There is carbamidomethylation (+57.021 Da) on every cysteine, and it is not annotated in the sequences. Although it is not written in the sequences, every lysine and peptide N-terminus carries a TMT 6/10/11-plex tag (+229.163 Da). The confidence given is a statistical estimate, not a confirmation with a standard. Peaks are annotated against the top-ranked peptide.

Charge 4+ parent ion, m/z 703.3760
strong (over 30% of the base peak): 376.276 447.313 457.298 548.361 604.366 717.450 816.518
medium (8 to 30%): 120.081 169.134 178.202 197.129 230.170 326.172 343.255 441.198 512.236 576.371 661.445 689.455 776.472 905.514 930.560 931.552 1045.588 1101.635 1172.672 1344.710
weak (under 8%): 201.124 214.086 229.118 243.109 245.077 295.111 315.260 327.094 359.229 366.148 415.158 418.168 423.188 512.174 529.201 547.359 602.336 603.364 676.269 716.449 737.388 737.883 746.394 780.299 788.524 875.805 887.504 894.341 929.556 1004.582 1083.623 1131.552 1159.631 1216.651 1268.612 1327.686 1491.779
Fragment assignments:
717.450 → b4
548.361 → y3
604.366 → b3
816.518 → b5
447.313 → y2
376.276 → y1
457.298 → b2
1101.635 → y8
441.198 → int PVED
576.371 → a3
930.560 → b6
776.472 → y5
661.445 → y4
905.514 → y6
230.170 → cleaved tag
169.134 → int PV-CO
120.081 → immonium F
689.455 → a4
197.129 → int PV
1172.672 → y9
1344.710 → b11
1045.588 → b7
326.172 → int PVE
343.255 → b1
788.524 → a5
1216.651 → b10
887.504 → y6-H2O
1004.582 → y7
295.111 → int FM[+15.9949]
201.124 → int VE-CO
1083.623 → y8-H2O
1159.631 → b9
366.148 → int FM[+15.9949]A
315.260 → a1
1491.779 → b12
1327.686 → b11-NH3
245.077 → int ED
243.109 → int GGQ
229.118 → int VE
Putative peptide: INFLVNN[+0.9840]GGGQFM[+15.9949]APVEDITAK
Est. probability: 95%
Modifications: deamidation on N7 and oxidation on M13 | Theoretical neutral mass: 2809.4726 Da | Precursor error: +0.8 ppm | Bond coverage: 20 of 21 | Protein match: Peroxisomal trans-2-enoyl-CoA reductase (Pecr, Q99MZ7) | Residues: 101-122 | Species: Mus musculus | Measured neutral mass: 2809.475 Da | Order taken from the database: none

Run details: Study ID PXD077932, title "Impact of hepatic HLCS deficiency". The biological material was derived from Mus musculus. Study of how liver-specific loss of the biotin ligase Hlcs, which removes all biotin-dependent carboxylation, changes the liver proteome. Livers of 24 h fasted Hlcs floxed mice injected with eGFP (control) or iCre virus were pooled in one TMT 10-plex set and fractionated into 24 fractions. Recorded for this sample: run type: fraction series; material: liver; genotype: Hlcs floxed; time: 24 h fasted; tmt mix: eGFP-injected control and iCre-injected Hlcs liver knockout; fraction: 9. Digestion enzyme: trypsin. Setup: Orbitrap Fusion Lumos, HCD.